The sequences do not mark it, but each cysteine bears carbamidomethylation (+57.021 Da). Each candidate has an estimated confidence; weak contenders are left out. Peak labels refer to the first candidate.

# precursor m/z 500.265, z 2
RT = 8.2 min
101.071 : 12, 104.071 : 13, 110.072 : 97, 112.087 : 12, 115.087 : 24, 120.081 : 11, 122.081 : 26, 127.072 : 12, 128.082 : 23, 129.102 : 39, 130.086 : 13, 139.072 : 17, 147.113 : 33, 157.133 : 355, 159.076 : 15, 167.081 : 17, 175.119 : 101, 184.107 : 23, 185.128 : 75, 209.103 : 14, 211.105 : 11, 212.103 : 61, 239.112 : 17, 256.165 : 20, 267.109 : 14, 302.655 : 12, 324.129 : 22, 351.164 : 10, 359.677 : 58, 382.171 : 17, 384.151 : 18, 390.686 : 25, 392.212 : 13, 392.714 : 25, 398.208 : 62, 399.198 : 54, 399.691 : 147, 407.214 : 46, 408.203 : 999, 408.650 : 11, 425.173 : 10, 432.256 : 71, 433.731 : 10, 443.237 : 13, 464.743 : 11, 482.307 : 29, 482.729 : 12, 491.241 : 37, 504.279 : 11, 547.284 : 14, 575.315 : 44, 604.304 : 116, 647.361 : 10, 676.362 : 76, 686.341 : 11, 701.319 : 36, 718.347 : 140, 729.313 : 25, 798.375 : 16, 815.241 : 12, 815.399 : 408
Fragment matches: y1 +R 175.12 | y3 +KE 432.26 | y4 +D 547.28 | y5 +G 604.30 | y5²⁺ 302.66 | y6 +N 718.35 | y6²⁺ 359.68 | y7 +P 815.40 | y7²⁺ 408.20 | y8²⁺ +I 464.74 | b2 +AI 185.13 | y6-NH3 701.32 | y6-NH3²⁺ 351.16 | y7-NH3 798.38 | y7-H2O²⁺ 399.20 | y7-NH3²⁺ 399.69 | a2 157.13 | int. PN-CO 184.11 | int. PN 212.10 | int. PNGD 384.15 | R-NH3 immonium 112.09
Interpretation: AIPNGDKER
Confidence: very strong, 99%
Lower-ranked matches: none
Modified residues: none; Molecular formula: C41H70N14O15; Monoisotopic mass: 998.5145 Da; Share of listed intensity explained: 74%; Backbone bonds with an ion: 7 of 8; Neutral mass: 998.515 Da

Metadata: The sample derives from Marchantia polymorpha. Sample details: run type: fraction series; material: thallus with rhizoids; pooled conditions: Tak-1, Tak-2, Mpfer-1, Mpmri-1; extract: strong cation exchange fractionation; fraction: SCX fraction 6. The sample was digested using trypsin. Instrument used: Q Exactive Plus. Fragmentation used: HCD.